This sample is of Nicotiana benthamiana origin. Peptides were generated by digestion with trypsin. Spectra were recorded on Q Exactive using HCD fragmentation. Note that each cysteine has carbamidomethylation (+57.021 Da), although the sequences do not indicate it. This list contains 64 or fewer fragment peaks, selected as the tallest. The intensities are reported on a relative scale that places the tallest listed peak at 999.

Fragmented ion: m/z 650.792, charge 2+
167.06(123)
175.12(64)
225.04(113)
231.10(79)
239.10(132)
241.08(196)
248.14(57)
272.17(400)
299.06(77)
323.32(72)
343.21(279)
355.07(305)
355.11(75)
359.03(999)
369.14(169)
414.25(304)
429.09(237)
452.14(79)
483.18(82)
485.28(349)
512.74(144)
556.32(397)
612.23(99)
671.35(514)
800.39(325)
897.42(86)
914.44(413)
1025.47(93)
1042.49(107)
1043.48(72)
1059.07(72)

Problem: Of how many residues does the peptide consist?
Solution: It contains 12 residues.

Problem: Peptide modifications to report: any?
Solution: No reportable modification.

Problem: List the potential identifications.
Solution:
* EEQNEDAAAAPR (almost certain, 99%)

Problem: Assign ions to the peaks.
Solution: y7+ = 671.35 | y9+ = 914.44 | y2+ = 272.17 | y6+ = 556.32 | y5+ = 485.28 | y8+ = 800.39 | y4+ = 414.25 | y3+ = 343.21 | b2-H2O+ = 241.08 | b3-H2O+ = 369.14 | y10-H2O++ = 512.74 | y10+ = 1042.49 | b5-H2O+ = 612.23 | y10-NH3+ = 1025.47 | y9-NH3+ = 897.42 | b4-H2O+ = 483.18 | a2+ = 231.10 | y1+ = 175.12

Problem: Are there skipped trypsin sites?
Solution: No site was missed.

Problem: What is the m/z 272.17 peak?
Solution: m/z 272.17 represents y2+, namely the last 2 residues (PR), charge 1+.

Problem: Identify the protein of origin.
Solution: Calnexin homolog 1-like (LOC104239286, A0A1U7Y0A6, Nicotiana sylvestris), residues 521 to 532; it is shared, with other genes numbering 2.

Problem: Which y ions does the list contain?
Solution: y1, y2, y3, y4, y5, y6, y7, y8, y9 and y10.